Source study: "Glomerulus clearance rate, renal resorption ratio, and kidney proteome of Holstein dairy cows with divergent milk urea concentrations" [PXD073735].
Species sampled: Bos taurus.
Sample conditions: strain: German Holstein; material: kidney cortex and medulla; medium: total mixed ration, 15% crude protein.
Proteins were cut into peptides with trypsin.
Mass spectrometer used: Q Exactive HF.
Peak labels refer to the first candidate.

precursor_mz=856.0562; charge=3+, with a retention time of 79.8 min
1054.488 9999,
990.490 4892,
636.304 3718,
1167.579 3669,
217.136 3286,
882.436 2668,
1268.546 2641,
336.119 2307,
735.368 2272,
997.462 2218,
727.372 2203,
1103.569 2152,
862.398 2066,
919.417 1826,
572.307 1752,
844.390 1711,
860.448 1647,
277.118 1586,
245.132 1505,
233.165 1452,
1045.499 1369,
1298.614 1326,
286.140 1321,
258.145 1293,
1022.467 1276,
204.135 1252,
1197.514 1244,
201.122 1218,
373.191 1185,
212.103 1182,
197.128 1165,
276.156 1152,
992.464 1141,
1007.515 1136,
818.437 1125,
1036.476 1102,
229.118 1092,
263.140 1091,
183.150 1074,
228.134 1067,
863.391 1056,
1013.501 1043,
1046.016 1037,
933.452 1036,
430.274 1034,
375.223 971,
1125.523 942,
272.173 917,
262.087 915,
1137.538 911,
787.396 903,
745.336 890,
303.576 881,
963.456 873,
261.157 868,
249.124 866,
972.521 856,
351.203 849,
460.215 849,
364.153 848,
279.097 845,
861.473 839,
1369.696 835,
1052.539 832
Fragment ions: {"276.156": "y2", "375.223": "y3", "636.304": "y5", "735.368": "y6", "882.436": "y7", "997.462": "y8", "1054.488": "y9", "1167.579": "y10", "1298.614": "y11", "245.132": "b2", "373.191": "b3", "460.215": "b4", "862.398": "b8", "919.417": "b9", "1197.514": "b11", "1268.546": "b12", "258.145": "y2-H2O", "572.307": "y5-CH4SO", "818.437": "y7-CH4SO", "990.490": "y9-CH4SO", "1036.476": "y9-H2O", "1103.569": "y10-CH4SO", "844.390": "b8-H2O", "217.136": "a2", "201.122": "int EV-CO", "229.118": "int EV", "262.087": "int NM[Oxidation]", "279.097": "int YD", "286.140": "int EVG", "336.119": "int GYD"}
Call: IMQSSSEVGYDAMLGDFVNM[Oxidation]VEK, very strong
Formula: C109H172N26O39S3; Monoisotopic mass: 2565.1437 Da; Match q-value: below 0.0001; Protein: 60 kDa heat shock protein, mitochondrial (HSPD1, P31081); Taxon: Bos taurus; Precursor neutral mass: 2565.147 Da; Order taken from the database: I1-M2, S5-V8, Y10-D11, N19-M20, E22-K23